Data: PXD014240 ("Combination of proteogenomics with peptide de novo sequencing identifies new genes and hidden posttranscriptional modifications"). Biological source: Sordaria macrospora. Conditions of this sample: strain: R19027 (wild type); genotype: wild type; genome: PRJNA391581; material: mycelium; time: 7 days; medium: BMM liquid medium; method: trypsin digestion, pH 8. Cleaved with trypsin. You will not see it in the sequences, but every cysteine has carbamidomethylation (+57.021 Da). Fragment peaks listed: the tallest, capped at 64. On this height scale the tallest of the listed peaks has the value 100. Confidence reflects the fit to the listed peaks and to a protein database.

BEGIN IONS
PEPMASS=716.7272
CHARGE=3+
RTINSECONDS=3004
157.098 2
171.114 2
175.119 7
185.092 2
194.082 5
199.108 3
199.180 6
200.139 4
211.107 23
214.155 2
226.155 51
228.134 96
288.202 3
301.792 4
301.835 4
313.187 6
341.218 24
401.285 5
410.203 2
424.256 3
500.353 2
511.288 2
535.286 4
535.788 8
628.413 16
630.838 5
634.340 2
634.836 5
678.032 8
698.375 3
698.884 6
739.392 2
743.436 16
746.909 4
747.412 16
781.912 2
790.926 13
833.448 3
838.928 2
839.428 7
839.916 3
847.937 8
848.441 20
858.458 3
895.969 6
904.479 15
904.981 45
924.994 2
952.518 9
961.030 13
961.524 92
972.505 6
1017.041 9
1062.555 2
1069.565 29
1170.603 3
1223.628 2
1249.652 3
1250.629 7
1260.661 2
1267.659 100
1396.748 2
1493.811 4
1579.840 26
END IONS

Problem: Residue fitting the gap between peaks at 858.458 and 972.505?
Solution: Subtraction gives 114.047, which matches the residue mass of asparagine (N) (114.043).

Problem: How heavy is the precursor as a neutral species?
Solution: 2147.160 Da, which is the difference m/z − 1.00728 multiplied by 3.

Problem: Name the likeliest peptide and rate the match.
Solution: VQIIDSPKPTPNDDQVLIR
Match confidence: confident, 99%

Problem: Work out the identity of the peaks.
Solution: 157.098 is int. SP-CO, 171.114 is int. PT-CO, 175.119 is y1, 185.092 is int. SP, 199.108 is int. PT, 200.139 is a2, 211.107 is b2-NH3, 226.155 is int. PK, 228.134 is b2, 288.202 is y2, 313.187 is int. SPK, 341.218 is b3, 401.285 is y3, 410.203 is int. PTPN, 424.256 is int. PKPT, 500.353 is y4, 535.286 is y9++, 628.413 is y5, 634.340 is y11++, 698.375 is y12++, 743.436 is y6, 746.909 is y13++, 781.912 is y14-NH3++, 838.928 is y15-H2O++, 839.428 is y15-NH3++, 847.937 is y15++, 858.458 is y7, 895.969 is y16-NH3++, 904.479 is y16++, 952.518 is y17-NH3++, 961.030 is y17++, 961.524 is b9-NH3, 972.505 is y8, 1069.565 is y9, 1170.603 is y10, 1249.652 is y11-H2O, 1250.629 is y11-NH3, 1267.659 is y11, 1579.840 is y14

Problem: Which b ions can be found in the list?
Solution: b2 and b3.

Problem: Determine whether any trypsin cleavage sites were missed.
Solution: The peptide contains none.